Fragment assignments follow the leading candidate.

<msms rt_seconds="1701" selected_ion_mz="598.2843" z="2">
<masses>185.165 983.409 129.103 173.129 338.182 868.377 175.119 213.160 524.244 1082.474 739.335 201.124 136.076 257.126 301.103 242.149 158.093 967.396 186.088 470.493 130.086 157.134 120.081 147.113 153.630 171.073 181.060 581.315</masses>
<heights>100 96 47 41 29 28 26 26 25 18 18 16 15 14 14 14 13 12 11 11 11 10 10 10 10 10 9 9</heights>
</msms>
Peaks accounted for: imm. Y at 136.076 | y1-NH3 at 158.093 | y1 at 175.119 | a2 at 185.165 | b2 at 213.160 | y2 at 338.182 | y4 at 524.244 | y6 at 739.335 | y7 at 868.377 | y8 at 983.409 | y9 at 1082.474
Best hit: LVDENTGEYR
Confidence: almost certain
Close rivals: n/a
Monoisotopic mass: 1194.5517 Da | Precursor error: +2.0 ppm | Explained intensity: 60% | Cleavages seen: 7 of 9 | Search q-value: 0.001 | Order taken from the database: N5-T6, G7-E8

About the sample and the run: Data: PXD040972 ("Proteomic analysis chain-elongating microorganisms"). Peptides were produced with trypsin as the protease. Instrument and fragmentation method: Q Exactive, HCD.